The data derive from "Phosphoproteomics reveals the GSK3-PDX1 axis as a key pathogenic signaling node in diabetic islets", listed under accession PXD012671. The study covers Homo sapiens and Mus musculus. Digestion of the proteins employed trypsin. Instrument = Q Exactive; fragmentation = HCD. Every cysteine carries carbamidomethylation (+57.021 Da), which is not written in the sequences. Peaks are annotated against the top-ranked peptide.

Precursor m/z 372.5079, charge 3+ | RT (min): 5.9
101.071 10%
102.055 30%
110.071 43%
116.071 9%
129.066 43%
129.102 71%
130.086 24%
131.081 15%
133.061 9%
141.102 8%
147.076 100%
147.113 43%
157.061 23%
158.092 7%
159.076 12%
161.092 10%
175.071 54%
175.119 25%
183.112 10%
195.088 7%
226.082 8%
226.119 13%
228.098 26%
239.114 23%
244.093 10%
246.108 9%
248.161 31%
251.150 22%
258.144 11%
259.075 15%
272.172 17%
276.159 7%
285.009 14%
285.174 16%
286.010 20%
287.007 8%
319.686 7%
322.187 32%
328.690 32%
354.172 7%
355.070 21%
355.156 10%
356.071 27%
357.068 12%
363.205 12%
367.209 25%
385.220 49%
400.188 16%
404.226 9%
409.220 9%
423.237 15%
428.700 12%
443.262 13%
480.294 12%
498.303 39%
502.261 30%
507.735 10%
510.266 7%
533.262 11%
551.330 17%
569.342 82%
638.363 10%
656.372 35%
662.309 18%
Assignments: [(102.055, "imm. E"), (110.071, "imm. H"), (158.092, "y1-NH3"), (161.092, "a2"), (175.119, "y1"), (400.188, "y7^2+"), (404.226, "y4"), (428.700, "y8^2+"), (507.735, "y10^2+"), (533.262, "y5"), (662.309, "y6")]
Best hit: TSAGHEEGATR (prob. 0.90)
Molecular formula: C43H70N16O19
Share of listed intensity explained: 14%
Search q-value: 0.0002
Precursor neutral mass: 1114.502 Da